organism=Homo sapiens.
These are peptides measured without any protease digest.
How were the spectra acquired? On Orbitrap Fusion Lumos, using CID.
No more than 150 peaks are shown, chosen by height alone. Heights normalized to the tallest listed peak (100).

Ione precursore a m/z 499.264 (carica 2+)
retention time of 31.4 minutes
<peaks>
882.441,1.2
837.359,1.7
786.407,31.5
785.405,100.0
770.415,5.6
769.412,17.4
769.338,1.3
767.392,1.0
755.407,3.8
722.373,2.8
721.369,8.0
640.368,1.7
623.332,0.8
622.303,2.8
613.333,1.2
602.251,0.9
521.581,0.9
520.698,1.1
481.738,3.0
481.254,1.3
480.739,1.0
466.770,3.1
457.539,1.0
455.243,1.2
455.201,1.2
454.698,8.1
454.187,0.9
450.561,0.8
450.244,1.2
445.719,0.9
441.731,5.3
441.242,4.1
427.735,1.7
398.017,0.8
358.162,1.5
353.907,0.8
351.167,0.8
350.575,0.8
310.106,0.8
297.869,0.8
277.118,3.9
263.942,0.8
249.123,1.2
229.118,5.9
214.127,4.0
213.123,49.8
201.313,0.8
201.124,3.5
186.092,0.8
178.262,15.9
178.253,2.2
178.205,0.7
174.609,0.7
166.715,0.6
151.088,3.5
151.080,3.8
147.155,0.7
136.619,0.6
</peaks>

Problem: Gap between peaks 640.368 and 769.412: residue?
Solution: Observed difference: 129.044. Matching residue: glutamate (E). Residue mass: 129.043.

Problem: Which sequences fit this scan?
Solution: VEEKEGIPP
Probability correct: 0.99

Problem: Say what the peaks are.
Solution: 201.12 a2, 213.12 y2, 214.13 y2 13C, 229.12 b2, 358.16 b3, 441.73 b8²⁺, 640.37 y6, 767.39 b7-H2O, 769.41 y7, 770.42 y7 13C, 785.41 b7, 786.41 b7 13C

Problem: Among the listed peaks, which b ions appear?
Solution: b2, b3, b7 and b8.

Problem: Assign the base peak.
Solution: Peak at m/z 785.405, assigned b7: the first 7 residues (VEEKEGI), charge 1+.

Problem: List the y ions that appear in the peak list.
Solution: y2, y6 and y7.

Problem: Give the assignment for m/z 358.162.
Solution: The peak at m/z 358.162 belongs to b3, i.e. the first 3 residues (VEE), charge 1+.